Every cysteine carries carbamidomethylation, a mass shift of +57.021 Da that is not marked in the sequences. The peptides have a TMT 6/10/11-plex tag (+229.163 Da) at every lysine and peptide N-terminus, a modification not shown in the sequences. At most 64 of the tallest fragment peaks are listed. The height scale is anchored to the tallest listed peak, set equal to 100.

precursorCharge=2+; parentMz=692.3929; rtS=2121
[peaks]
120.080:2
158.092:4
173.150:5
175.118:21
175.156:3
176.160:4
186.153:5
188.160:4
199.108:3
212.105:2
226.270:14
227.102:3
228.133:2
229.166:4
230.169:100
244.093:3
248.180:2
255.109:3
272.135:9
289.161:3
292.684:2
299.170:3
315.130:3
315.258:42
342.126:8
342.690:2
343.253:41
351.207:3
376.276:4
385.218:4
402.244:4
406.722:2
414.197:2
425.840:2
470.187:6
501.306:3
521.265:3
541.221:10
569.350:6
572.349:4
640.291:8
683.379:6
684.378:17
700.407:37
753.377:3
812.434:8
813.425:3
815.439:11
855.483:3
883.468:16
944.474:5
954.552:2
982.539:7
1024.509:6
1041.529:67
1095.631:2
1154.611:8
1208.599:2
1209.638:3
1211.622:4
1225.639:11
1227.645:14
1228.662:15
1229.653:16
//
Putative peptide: LPEDQAVINR - very high
Calculated mass: 1382.7721 Da; Error: -0.6 ppm; Share of listed intensity explained: 76%
Annotated peaks:
- intact tag, 230.169
- y9, 1041.529
- a1, 315.258
- b1, 343.253
- y6, 700.407
- y1, 175.118
- b4, 684.378
- b6, 883.468
- y7, 815.439
- int(PEDQA), 541.221
- y2-NH3, 272.135
- b5, 812.434
- int(PED), 342.126
- int(PEDQAV), 640.291
- b7, 982.539
- prec-H2O²⁺, 683.379
- b3, 569.350
- int(PEDQ), 470.187
- y9-NH3, 1024.509
- y8, 944.474
- y3-NH3, 385.218
- y1-NH3, 158.092
- y5, 572.349
- y3, 402.244
- int(DQ), 244.093
- y9²⁺, 521.265
- y2, 289.161
- int(PE-CO), 199.108
- int(DQA), 315.130
- int(QAV), 299.170
- int(PE), 227.102
- int(DQAV), 414.197
- b8, 1095.631
- int(IN), 228.133

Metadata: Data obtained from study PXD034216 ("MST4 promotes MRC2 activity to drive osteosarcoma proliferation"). The biological source of the sample is Homo sapiens. Experimental condition: strain: SaOS-2; material: osteosarcoma cells; tmt mix: MST4 overexpression and empty vector control, three replicates each. Peptides were produced with trypsin as the protease. Measured on Orbitrap Fusion (HCD).